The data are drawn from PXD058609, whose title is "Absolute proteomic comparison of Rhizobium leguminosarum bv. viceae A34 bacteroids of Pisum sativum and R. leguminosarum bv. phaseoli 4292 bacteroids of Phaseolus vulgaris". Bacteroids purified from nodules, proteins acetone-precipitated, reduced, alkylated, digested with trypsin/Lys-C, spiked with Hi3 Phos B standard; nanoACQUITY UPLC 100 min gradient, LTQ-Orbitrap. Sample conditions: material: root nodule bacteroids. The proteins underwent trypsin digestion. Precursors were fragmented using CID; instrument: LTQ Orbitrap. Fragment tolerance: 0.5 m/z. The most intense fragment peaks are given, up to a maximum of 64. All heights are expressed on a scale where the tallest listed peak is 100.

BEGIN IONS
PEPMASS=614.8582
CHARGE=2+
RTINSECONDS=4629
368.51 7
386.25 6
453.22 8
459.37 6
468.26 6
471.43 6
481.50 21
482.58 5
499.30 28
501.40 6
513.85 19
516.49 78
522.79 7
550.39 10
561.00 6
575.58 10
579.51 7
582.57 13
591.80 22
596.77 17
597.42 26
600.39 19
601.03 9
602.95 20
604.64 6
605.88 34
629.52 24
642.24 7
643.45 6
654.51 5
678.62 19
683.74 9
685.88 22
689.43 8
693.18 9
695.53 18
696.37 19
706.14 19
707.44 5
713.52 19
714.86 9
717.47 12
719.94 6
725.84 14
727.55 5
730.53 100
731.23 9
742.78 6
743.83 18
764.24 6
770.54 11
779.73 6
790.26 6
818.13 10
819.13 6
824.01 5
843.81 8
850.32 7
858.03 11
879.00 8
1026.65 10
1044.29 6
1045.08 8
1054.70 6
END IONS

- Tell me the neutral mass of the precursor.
  The expression (m/z − 1.00728) × 2 evaluates to 1227.702 Da.

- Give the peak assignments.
  516.49 is y4+, 629.52 is y5+ +L, 730.53 is y6+ +T, 579.51 is y10++, 386.25 is b4+, 499.30 is b5+ +L, 600.39 is b6+ +T, 713.52 is b7+ +L, 1054.70 is b10+ +PMI, 695.53 is b7-H2O+, 1026.65 is y9-H2O+ or a10+, 605.88 is parent-H2O++

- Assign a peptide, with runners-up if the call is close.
  - ALNSLTLPMIR [confident, 99%]

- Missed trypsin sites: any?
  No.

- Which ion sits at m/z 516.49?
  For m/z 516.49, the assignment is y4+: the last 4 residues (PMIR), charge 1+.

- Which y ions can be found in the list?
  y4, y5, y6 and y10.